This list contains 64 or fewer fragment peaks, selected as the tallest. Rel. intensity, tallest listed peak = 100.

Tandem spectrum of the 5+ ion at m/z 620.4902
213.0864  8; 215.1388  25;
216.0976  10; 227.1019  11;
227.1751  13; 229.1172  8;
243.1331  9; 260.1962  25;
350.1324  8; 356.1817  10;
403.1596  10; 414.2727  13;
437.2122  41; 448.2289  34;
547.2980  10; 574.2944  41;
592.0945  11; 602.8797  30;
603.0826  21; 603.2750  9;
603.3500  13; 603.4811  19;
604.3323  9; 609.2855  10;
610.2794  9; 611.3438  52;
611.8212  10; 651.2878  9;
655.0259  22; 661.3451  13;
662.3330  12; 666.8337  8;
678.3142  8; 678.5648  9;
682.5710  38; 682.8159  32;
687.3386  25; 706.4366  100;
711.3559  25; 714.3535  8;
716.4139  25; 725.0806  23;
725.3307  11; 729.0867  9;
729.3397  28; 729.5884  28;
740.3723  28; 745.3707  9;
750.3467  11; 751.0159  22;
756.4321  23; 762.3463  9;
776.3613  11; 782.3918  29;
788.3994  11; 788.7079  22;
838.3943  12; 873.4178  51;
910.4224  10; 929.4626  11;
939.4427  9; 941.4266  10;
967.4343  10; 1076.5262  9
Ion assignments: y2 = 260.1962 | y4 = 414.2727 | y5 = 574.2944 | y6 = 711.3559 | y6^2+ = 356.1817 | y7 = 782.3918 | y8 = 929.4626 | y9 = 1076.5262 | y12^2+ = 687.3386 | y15^2+ = 838.3943 | y27^5+ = 602.8797 | y27^5+ isotope = 603.0826
Peptide call: SPWGC(cam)VGHGALYHSQSPEAFFAHC(cam)PGIK picked at isotope +1, good
Modifications: carbamidomethylation on C5 and carbamidomethylation on C24; Explained intensity: 21%; Backbone bonds with an ion: 10 of 27; Protein's organism: Homo sapiens; Order taken from the database: P2-H13, S14-S16, P17-A19, P25-G26, I27-K28

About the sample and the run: Biological source: Homo sapiens. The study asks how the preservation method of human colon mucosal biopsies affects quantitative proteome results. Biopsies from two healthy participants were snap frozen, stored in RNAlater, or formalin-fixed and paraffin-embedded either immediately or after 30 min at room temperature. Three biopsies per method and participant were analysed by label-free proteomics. Sample conditions: material: colon mucosal biopsy (sigmoid colon); clinical group: healthy; treatment: formalin-fixed paraffin-embedded; time: 30 min at room temperature before stabilization; method: label-free nanoLC-MS/MS, Q Exactive Plus, positive HCD. The protein sample was treated with trypsin for digestion. MS2 fragmentation method: HCD.